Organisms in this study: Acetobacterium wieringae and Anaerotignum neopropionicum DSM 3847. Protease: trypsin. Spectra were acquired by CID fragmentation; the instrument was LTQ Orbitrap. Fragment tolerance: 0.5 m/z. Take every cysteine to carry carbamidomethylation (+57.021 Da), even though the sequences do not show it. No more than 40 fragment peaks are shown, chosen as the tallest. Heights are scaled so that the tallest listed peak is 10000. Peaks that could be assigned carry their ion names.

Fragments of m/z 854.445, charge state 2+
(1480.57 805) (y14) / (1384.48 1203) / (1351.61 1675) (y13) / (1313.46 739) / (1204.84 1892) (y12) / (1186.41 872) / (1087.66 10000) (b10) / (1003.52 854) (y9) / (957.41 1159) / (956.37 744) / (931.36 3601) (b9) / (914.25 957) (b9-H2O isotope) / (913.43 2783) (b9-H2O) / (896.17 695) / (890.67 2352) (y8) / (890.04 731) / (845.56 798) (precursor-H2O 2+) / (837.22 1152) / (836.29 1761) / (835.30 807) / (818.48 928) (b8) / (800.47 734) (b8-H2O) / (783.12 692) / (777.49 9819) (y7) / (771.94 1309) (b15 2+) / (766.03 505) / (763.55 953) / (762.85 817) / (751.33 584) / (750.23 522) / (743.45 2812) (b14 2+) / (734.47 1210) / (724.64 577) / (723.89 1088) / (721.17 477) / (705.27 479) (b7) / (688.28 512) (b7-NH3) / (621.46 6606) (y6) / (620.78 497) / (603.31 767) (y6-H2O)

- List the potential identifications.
  NLEFGGSLIRPEATGF, 99%

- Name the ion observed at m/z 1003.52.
  m/z 1003.52 = y9; the last 9 residues (LIRPEATGF), charge 1+.

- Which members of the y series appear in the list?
  y6, y7, y8, y9, y12, y13 and y14.